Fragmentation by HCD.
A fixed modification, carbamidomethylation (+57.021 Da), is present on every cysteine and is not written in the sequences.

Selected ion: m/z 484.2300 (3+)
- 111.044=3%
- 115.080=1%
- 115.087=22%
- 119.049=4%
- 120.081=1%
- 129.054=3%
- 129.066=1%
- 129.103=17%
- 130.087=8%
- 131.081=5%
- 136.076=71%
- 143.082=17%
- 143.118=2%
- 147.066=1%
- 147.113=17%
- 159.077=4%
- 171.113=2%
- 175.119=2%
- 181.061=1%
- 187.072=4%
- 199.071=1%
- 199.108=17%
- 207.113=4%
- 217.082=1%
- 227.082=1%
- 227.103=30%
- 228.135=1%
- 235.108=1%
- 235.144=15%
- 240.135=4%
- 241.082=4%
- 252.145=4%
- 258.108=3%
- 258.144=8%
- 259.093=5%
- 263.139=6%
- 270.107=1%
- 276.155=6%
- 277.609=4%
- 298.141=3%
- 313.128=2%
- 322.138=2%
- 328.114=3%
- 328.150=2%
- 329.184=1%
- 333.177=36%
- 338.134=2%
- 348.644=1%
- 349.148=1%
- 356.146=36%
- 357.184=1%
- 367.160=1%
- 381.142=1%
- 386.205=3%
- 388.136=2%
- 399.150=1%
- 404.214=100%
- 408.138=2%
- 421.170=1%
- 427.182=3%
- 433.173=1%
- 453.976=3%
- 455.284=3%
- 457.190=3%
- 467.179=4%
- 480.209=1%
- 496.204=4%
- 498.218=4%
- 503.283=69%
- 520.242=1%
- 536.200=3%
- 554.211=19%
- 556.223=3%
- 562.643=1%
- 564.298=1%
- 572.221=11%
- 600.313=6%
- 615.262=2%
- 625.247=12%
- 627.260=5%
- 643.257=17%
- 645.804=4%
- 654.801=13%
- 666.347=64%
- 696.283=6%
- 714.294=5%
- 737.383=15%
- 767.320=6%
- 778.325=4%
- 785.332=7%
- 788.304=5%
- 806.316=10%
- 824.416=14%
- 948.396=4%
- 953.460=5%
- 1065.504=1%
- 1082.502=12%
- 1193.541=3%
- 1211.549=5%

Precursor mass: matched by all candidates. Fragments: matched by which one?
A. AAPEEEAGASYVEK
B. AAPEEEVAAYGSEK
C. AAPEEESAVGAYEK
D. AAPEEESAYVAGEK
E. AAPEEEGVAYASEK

D, AAPEEESAYVAGEK. The counts of b and y ions that match are 11 for A, 11 for B, 15 for C, 20 for D and 11 for E.

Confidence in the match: confident
Assignments: 147.113: y1, 276.155: y2, 333.177: y3, 404.214: y4, 503.283: y5, 252.145: y5++, 666.347: y6, 737.383: y7, 824.416: y8, 953.460: y9, 1082.502: y10, 1211.549: y11, 654.801: y12++, 143.082: b2, 240.135: b3, 498.218: b5, 627.260: b6, 714.294: b7, 785.332: b8, 948.396: b9, 129.103: y1-H2O, 130.087: y1-NH3, 258.144: y2-H2O, 386.205: y4-H2O, 1193.541: y11-H2O, 480.209: b5-H2O, 696.283: b7-H2O, 767.320: b8-H2O, 115.087: a2, 129.066: internal AG, 131.081: internal SA-CO, 143.118: internal VA-CO, 159.077: internal SA, 171.113: internal VA, 187.072: internal GE, 199.071: internal ES-H2O, 199.108: internal PE-CO, 207.113: internal AY-CO, 217.082: internal ES, 227.103: internal PE, 228.135: internal VAG, 235.108: internal AY, 235.144: internal YV-CO, 241.082: internal EE-H2O, 258.108: internal AGE, 259.093: internal EE, 263.139: internal YV, 298.141: internal APE, 322.138: internal SAY, 338.134: internal PEE-H2O, 356.146: internal PEE, 388.136: internal EEE, 427.182: internal APEE, 572.221: internal PEEES, 643.257: internal PEEESA, 136.076: imm Y